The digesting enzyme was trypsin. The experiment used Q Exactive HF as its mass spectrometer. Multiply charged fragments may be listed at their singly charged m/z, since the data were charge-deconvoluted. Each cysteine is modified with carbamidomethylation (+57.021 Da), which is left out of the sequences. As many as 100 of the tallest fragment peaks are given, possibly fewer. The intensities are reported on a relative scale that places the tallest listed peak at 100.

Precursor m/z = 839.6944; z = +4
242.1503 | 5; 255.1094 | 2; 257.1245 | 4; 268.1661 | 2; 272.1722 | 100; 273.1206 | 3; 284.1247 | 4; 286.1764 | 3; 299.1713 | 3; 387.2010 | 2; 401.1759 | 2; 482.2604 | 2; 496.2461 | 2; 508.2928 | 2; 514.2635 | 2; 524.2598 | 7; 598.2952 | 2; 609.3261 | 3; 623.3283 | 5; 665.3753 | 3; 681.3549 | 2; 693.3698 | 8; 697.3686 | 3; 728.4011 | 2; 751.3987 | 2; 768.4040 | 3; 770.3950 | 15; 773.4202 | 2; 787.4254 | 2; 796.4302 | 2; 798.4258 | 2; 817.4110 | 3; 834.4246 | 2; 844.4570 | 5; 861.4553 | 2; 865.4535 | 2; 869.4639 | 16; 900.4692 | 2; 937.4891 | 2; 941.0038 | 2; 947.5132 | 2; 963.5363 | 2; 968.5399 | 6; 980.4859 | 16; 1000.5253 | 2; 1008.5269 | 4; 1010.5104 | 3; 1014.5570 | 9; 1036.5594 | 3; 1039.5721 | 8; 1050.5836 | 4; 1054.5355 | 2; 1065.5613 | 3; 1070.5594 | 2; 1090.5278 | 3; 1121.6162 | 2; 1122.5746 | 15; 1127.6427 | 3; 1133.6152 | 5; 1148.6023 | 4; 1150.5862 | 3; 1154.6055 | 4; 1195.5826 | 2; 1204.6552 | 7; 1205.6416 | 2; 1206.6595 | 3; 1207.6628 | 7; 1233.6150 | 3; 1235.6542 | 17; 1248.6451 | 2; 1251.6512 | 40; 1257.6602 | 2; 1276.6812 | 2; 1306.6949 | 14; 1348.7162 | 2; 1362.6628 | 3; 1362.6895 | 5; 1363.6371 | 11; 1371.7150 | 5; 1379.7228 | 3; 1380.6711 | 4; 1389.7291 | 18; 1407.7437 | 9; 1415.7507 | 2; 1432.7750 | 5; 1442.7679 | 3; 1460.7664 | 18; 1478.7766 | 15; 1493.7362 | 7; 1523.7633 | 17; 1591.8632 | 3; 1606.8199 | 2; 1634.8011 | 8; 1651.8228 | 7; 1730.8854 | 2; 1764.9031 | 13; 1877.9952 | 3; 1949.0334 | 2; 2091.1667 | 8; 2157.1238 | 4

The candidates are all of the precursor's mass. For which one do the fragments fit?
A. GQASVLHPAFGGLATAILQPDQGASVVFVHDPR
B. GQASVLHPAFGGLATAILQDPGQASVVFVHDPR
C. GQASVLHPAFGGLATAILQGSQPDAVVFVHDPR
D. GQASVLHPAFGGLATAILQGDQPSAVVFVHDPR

(C)
Matching the b and y ions to the spectrum gives 24 for A, 24 for B, 28 for C and 25 for D.

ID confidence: almost certain
Fragment ions: internal LQ at 242.1503, internal QGS-H2O at 255.1094, b3+ at 257.1245, internal LAT-H2O at 268.1661, y2+ at 272.1722, internal QGS at 273.1206, internal PDA at 284.1247, internal LAT at 286.1764, internal LQG at 299.1713, y3+ at 387.2010, internal QGSQ at 401.1759, internal PDAVV at 482.2604, y4+ at 524.2598, b13-H2O++ at 609.3261, y5+ at 623.3283, a7+ at 665.3753, y12-H2O++ at 681.3549, b7+ at 693.3698, y6+ at 770.3950, b17-H2O++ at 787.4254, b17++ at 796.4302, y15-H2O++ at 817.4110, b18-NH3++ at 844.4570, b9+ at 861.4553, y7+ at 869.4639, y8+ at 968.5399, b10+ at 1008.5269, y9+ at 1039.5721, b11+ at 1065.5613, b12+ at 1122.5746, b24-NH3++ at 1150.5862, y10+ at 1154.6055, a13+ at 1207.6628, b13+ at 1235.6542, y11+ at 1251.6512, b14+ at 1306.6949, y12-NH3+ at 1362.6895, y12+ at 1379.7228, b15-H2O+ at 1389.7291, b15+ at 1407.7437, b16-H2O+ at 1460.7664, b16+ at 1478.7766, y14+ at 1523.7633, b17+ at 1591.8632, y15-NH3+ at 1634.8011, y15+ at 1651.8228, y16+ at 1764.9031, y17+ at 1877.9952, y18+ at 1949.0334